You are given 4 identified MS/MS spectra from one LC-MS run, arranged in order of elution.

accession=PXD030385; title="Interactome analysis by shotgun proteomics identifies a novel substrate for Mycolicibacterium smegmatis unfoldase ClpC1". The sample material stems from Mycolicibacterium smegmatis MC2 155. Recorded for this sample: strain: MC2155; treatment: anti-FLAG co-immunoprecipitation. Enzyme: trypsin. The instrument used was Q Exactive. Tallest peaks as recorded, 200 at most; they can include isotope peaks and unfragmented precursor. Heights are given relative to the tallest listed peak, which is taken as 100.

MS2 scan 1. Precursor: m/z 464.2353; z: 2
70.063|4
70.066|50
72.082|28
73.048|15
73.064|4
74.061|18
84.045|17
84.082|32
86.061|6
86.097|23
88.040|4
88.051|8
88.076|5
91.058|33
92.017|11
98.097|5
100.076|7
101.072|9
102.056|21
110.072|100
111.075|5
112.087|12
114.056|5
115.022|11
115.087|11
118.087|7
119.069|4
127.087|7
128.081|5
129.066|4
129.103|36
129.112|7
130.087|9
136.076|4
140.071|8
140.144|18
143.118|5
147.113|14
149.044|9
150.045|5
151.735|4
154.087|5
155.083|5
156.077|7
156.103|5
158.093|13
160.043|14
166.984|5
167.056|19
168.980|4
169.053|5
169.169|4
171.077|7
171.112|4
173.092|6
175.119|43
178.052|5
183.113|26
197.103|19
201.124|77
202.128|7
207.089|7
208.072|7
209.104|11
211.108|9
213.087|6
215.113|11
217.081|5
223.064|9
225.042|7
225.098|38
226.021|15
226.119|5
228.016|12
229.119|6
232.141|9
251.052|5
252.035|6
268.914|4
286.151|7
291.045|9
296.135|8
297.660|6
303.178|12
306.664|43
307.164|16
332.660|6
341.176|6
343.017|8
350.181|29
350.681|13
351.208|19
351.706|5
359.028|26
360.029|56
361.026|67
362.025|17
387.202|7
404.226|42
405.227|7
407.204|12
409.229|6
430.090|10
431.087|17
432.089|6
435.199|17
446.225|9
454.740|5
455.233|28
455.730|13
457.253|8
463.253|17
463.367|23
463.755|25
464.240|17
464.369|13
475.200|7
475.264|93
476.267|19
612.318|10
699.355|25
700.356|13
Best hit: EVSHATAGR
Assignment confidence: 99%
Mods: none | Protein match: Protein translocase subunit SecD (secD, A0QWJ2)
Peak annotations:
| m/z | ion |
|---|---|
| 175.119 | y1 |
| 232.141 | y2 |
| 303.178 | y3 |
| 404.226 | y4 |
| 475.264 | y5 |
| 612.318 | y6 |
| 306.664 | y6 2+ |
| 699.355 | y7 |
| 350.181 | y7 2+ |
| 229.119 | b2 |
| 158.093 | y1-NH3 |
| 215.113 | y2-NH3 |
| 286.151 | y3-NH3 |
| 387.202 | y4-NH3 |
| 457.253 | y5-H2O |
| 297.660 | y6-H2O 2+ |
| 341.176 | y7-H2O 2+ |
| 211.108 | b2-H2O |
| 435.199 | b4-H2O |
| 102.056 | a1 |
| 201.124 | a2 |
| 455.233 | precursor-H2O 2+ |
| 464.240 | precursor 2+ |
| 101.072 | int AG-CO |
| 129.066 | int AG |
| 155.083 | int AT-H2O |
| 173.092 | int AT |
| 197.103 | int SH-CO |
| 207.089 | int SH-H2O |
| 209.104 | int HA |
| 225.098 | int SH |
| 296.135 | int SHA |
| 72.082 | imm V |
| 74.061 | imm T |
| 84.045 | imm E-H2O |
| 110.072 | imm H |
| 112.087 | imm R-NH3 |
| 111.075 | imm H M+1 |
| 202.128 | a2 M+1 |
| 307.164 | y6 2+ M+1 |
| 350.681 | y7 2+ M+1 |
| 405.227 | y4 M+1 |
| 476.267 | y5 M+1 |
| 700.356 | y7 M+1 |

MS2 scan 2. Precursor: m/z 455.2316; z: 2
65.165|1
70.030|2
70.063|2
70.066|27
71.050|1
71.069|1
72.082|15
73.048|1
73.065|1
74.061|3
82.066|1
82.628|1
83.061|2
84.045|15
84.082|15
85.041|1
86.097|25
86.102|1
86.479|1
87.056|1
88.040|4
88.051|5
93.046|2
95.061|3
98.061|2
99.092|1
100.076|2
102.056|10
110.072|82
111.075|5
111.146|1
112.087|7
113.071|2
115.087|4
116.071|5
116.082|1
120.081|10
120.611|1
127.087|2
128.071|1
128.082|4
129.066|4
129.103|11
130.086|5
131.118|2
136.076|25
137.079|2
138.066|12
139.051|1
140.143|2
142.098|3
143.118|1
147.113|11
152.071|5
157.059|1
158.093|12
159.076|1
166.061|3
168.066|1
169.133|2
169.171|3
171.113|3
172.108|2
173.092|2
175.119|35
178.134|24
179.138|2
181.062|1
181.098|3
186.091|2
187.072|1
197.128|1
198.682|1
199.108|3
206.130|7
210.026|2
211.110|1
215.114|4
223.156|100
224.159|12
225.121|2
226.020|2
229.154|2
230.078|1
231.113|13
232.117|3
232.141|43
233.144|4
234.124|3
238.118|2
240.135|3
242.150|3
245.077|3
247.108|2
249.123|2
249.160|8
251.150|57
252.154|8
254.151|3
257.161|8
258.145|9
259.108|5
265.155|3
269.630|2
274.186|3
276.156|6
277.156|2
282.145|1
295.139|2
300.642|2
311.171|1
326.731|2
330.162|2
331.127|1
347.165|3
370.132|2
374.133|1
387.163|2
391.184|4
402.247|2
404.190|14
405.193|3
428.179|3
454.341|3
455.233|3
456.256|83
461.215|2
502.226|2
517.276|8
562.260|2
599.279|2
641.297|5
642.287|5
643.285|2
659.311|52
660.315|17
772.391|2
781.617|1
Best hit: HLPTNDGR
Assignment confidence: 99%
Mods: none
Peak annotations:
| m/z | ion |
|---|---|
| 175.119 | y1 |
| 232.141 | y2 |
| 347.165 | y3 |
| 461.215 | y4 |
| 562.260 | y5 |
| 659.311 | y6 |
| 330.162 | y6 2+ |
| 772.391 | y7 |
| 251.150 | b2 |
| 158.093 | y1-NH3 |
| 215.114 | y2-NH3 |
| 641.297 | y6-H2O |
| 642.287 | y6-NH3 |
| 223.156 | a2 |
| 455.233 | precursor 2+ |
| 171.113 | int PT-CO |
| 181.098 | int PT-H2O |
| 199.108 | int PT |
| 230.078 | int ND |
| 331.127 | int TND |
| 428.179 | int PTND |
| 70.066 | imm P |
| 74.061 | imm T |
| 86.097 | imm L/I |
| 87.056 | imm N |
| 88.040 | imm D |
| 110.072 | imm H |
| 112.087 | imm R-NH3 |
| 71.069 | imm P M+1 |
| 111.075 | imm H M+1 |
| 224.159 | a2 M+1 |
| 233.144 | y2 M+1 |
| 252.154 | b2 M+1 |
| 643.285 | y6-NH3 M+1 |
| 660.315 | y6 M+1 |

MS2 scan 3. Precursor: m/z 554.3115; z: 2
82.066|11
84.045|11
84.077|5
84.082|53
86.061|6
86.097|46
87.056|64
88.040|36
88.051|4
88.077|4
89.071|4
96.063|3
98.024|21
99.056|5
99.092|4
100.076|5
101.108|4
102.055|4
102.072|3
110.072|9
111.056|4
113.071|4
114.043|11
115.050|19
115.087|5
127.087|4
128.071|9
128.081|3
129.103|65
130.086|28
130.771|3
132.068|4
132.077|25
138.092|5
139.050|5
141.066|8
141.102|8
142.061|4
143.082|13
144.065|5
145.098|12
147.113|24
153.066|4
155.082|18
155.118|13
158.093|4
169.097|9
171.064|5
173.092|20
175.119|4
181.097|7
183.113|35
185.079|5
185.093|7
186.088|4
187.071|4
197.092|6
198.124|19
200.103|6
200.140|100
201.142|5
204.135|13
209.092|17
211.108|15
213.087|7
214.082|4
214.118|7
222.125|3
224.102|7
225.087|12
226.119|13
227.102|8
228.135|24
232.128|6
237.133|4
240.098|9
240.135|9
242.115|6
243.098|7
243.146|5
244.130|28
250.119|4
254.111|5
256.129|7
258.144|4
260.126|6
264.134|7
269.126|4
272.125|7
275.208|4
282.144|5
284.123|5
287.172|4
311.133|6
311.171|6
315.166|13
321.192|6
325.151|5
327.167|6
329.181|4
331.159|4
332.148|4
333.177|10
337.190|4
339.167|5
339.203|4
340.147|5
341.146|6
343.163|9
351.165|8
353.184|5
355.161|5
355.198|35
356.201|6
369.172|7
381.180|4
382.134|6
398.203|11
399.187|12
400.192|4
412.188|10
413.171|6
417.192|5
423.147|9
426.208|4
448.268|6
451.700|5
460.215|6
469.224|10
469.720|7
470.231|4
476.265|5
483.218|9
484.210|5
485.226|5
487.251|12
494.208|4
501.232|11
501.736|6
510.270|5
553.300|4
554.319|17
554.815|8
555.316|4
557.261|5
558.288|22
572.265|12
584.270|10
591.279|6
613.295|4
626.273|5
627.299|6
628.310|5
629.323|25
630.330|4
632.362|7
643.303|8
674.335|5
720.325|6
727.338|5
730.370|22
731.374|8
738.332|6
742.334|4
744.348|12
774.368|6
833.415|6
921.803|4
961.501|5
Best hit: [-17.0265]-QKVHDELKK
Assignment confidence: 90%
Mods: cyclisation to pyroglutamate on the N-terminus | Protein match: ATP-dependent Clp protease ATP-binding subunit ClpC1 (clpC1, A0R574)
Peak annotations:
| m/z | ion |
|---|---|
| 147.113 | y1 |
| 275.208 | y2 |
| 632.362 | y5 |
| 240.135 | b2 |
| 339.203 | b3 |
| 476.265 | b4 |
| 591.279 | b5 |
| 720.325 | b6 |
| 833.415 | b7 |
| 961.501 | b8 |
| 129.103 | y1-H2O |
| 130.086 | y1-NH3 |
| 222.125 | b2-H2O |
| 321.192 | b3-H2O |
| 84.045 | a1 |
| 448.268 | a4 |
| 84.082 | imm K-NH3 |
| 86.097 | imm L/I |
| 88.040 | imm D |
| 101.108 | imm K |
| 102.055 | imm E |
| 110.072 | imm H |

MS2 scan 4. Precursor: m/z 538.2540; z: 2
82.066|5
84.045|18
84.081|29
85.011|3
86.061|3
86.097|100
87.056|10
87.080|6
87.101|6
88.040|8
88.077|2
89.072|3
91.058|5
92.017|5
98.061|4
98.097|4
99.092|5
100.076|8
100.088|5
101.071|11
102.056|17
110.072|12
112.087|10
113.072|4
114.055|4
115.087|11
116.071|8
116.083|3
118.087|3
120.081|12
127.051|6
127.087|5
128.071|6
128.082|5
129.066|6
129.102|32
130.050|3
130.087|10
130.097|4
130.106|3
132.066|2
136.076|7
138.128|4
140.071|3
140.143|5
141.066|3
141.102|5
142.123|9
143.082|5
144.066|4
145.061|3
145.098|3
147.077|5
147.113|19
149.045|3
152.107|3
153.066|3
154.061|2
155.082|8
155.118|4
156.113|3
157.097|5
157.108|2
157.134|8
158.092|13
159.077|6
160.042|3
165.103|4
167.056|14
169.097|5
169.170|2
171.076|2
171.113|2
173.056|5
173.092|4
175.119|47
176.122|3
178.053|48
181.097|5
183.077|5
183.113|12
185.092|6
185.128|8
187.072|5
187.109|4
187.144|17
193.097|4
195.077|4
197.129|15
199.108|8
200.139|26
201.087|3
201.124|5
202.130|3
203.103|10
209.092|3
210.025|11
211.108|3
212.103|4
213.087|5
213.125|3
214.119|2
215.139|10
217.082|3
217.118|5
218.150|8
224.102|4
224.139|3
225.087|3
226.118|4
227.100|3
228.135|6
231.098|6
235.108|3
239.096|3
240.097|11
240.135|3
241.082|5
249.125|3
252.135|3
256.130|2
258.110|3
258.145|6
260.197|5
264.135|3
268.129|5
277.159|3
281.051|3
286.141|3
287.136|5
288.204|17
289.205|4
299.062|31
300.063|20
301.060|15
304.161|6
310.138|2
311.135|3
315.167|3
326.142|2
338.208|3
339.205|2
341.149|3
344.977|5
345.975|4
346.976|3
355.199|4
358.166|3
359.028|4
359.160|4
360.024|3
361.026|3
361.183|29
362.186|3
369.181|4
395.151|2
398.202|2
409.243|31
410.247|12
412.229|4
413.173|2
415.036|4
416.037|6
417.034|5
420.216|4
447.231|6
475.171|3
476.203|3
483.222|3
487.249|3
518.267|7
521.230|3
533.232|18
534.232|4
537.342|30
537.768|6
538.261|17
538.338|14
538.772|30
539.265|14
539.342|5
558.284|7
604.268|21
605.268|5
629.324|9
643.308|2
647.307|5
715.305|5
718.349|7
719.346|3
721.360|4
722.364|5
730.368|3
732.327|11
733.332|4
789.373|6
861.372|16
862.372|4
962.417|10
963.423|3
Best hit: ITEQAGDGER
Assignment confidence: 99%
Mods: none | Protein match: Alanine and proline rich protein (MSMEG_0368, A0QPE3)
Peak annotations:
| m/z | ion |
|---|---|
| 175.119 | y1 |
| 304.161 | y2 |
| 361.183 | y3 |
| 533.232 | y5 |
| 604.268 | y6 |
| 732.327 | y7 |
| 861.372 | y8 |
| 962.417 | y9 |
| 215.139 | b2 |
| 157.108 | y1-H2O |
| 158.092 | y1-NH3 |
| 287.136 | y2-NH3 |
| 715.305 | y7-NH3 |
| 197.129 | b2-H2O |
| 187.144 | a2 |
| 84.045 | imm E-H2O |
| 86.097 | imm L/I |
| 88.040 | imm D |
| 101.071 | imm Q |
| 102.056 | imm E |
| 112.087 | imm R-NH3 |
| 87.101 | imm L/I M+1 |
| 176.122 | y1 M+1 |
| 362.186 | y3 M+1 |
| 534.232 | y5 M+1 |
| 605.268 | y6 M+1 |
| 733.332 | y7 M+1 |
| 862.372 | y8 M+1 |
| 963.423 | y9 M+1 |